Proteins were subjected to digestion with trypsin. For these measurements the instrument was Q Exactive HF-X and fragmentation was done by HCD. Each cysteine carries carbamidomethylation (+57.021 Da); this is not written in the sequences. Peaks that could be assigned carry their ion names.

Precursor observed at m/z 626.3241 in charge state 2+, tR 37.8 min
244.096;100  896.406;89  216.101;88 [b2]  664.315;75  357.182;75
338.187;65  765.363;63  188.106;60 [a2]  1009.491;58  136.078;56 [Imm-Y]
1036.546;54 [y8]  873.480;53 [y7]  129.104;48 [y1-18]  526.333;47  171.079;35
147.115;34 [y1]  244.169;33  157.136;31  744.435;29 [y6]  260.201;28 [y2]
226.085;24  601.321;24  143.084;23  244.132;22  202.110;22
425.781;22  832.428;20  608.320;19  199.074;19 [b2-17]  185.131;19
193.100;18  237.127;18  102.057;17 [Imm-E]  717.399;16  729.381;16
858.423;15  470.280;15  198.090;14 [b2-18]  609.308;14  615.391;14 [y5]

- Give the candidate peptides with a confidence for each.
  NTYEENQLLK - high
Likely interfering peptide: NELMTPNDYR [z=2] - b2 = 244.096, y2 = 338.187, b3 = 357.182, y5 = 664.315, y6 = 765.363, y7 = 896.406, y8 = 1009.491